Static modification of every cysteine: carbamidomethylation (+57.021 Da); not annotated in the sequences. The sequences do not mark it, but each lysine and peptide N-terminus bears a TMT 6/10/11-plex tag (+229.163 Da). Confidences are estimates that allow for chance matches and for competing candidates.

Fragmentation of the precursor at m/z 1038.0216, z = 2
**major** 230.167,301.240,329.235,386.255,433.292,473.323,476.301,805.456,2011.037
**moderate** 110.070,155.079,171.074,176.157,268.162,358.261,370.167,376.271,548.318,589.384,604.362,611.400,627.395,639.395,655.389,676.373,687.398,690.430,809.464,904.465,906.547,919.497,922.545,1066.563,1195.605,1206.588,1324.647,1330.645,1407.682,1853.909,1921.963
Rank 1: VFITDNFEEM(+15.99)MPK
P(correct): 0.90
Close rivals: none in contention
Modifications: oxidation on M10
Elemental formula: C88[13C]8H149N17[15N]2O27S2
Taxon: Nematostella vectensis
Precursor neutral mass: 2074.029 Da
Fragment matches:
ion	m/z
y1	376.271
y2	473.323
y3	604.362
b1	329.235
b2	476.301
b3	589.384
b4	690.430
b5	805.456
b6	919.497
b7	1066.563
b8	1195.605
b9	1324.647
y1-H2O	358.261
y4-CH4SO	687.398
y8-CH4SO	1206.588
b10-CH4SO	1407.682
a1	301.240
intact tag	230.167

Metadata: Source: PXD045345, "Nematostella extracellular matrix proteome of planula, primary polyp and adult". The sample comes from Nematostella vectensis. Experimental condition: material: decellularized mesoglea (extracellular matrix). Digestion protease: trypsin. Instrument: Q Exactive.